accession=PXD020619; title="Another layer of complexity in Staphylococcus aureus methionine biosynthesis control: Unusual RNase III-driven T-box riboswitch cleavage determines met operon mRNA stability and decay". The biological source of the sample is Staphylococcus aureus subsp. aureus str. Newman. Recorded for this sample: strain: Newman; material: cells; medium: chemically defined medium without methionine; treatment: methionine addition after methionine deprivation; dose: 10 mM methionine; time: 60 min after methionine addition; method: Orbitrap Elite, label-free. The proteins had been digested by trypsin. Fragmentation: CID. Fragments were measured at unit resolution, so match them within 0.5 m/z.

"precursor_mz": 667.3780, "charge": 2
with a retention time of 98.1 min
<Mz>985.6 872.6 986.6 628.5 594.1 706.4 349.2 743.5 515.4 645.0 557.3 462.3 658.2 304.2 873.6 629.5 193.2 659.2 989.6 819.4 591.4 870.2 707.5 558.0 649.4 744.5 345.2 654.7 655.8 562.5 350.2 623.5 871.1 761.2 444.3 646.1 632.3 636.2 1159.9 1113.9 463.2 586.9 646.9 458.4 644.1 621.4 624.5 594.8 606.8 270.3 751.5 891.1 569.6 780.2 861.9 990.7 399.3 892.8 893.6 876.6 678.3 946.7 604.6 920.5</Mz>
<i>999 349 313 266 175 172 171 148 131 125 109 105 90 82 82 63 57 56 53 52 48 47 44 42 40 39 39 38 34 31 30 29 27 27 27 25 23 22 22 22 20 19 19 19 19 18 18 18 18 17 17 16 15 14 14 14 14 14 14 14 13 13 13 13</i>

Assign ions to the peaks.
mz,ion
345.2,y3+
458.4,y4+
515.4,y5+
628.5,y6+
743.5,y7+
872.6,y8+
985.6,y9+
1113.9,y10+
557.3,y10++
349.2,b2+
462.3,b3+
591.4,b4+
706.4,b5+
819.4,b6+
989.6,b8+
1159.9,b10+
444.3,b3-H2O+
193.2,a1+
658.2,prec-H2O++
350.2,b2+ isotope
463.2,b3+ isotope
629.5,y6+ isotope
707.5,b5+ isotope
744.5,y7+ isotope
873.6,y8+ isotope
986.6,y9+ isotope
990.7,b8+ isotope

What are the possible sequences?
1. (+57.02)-YKLEDLGLGLR [85%]

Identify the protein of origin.
DNA-directed RNA polymerase subunit alpha (rpoA, A6QJ66), residues 301 to 311.

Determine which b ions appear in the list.
b2, b3, b4, b5, b6, b8 and b10.

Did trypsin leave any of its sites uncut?
missed=1; after K2.